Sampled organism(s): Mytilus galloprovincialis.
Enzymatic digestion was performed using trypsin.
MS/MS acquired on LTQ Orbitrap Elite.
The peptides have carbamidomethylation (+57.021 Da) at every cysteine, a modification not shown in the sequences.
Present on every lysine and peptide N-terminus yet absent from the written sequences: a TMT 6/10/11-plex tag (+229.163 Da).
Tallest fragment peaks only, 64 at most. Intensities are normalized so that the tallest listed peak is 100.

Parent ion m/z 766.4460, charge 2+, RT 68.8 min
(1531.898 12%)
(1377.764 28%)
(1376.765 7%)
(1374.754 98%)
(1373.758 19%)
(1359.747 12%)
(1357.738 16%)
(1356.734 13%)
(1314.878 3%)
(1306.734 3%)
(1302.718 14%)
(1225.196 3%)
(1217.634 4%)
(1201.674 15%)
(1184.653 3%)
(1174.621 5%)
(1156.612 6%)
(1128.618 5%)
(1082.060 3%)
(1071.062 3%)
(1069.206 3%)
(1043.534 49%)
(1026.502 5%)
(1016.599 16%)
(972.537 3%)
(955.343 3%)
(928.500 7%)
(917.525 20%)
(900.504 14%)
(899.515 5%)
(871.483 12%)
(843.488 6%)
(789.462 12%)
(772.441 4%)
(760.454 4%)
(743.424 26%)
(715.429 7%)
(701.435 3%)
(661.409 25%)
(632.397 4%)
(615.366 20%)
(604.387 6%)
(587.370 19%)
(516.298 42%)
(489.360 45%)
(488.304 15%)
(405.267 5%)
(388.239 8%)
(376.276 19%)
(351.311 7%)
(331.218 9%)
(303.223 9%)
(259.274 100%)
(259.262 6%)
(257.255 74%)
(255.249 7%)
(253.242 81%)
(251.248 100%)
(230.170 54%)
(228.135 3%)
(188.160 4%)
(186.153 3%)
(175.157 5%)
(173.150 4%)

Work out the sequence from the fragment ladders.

Given a precursor m/z of 766.4460 and a charge of 2+, the neutral mass equals 1530.877 Da.

From a start of water plus a proton (19.018), the y ions read from the C-terminal end:
y1 376.276: +357.258 = K(+229.16)
y2 489.360: +113.084 = L/I
y3 604.387: +115.027 = D
y4 661.409: +57.022 = G
y5 789.462: +128.053 = Q
y6 917.525: +128.063 = Q
y7 1016.599: +99.074 = V
y9 1201.674: +185.075 = a gap that could be A + N, or G + Q
Step from the final y ion to the whole peptide (MH+): 330.21 = T with the terminal +229.16

b series (read from the N-terminus; start 1.007, a proton):
b1 331.218: +330.211 = T with the terminal +229.16
b2 388.239: +57.021 = G
b3 516.298: +128.059 = Q
b4 615.366: +99.068 = V
b5 743.424: +128.058 = Q
b6 871.483: +128.059 = Q
b7 928.500: +57.017 = G
b8 1043.534: +115.034 = D
b9 1156.612: +113.078 = L/I
Gap from the last b ion to MH+ - H2O: 357.26 = K(+229.16)

Calculated mass 1530.877 Da; matched peptide TGQVQQGDLK. Note that the steps do not separate L from I.

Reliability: 0.99
Ion assignments:
230.170,tag ion
303.223,a1
331.218,b1
376.276,y1
388.239,b2
488.304,a3
489.360,y2
516.298,b3
587.370,a4
604.387,y3
615.366,b4
661.409,y4
715.429,a5
743.424,b5
772.441,y5-NH3
789.462,y5
843.488,a6
871.483,b6
899.515,y6-H2O
900.504,y6-NH3
917.525,y6
928.500,b7
1016.599,y7
1026.502,b8-NH3
1043.534,b8
1128.618,a9
1156.612,b9
1184.653,y9-NH3
1201.674,y9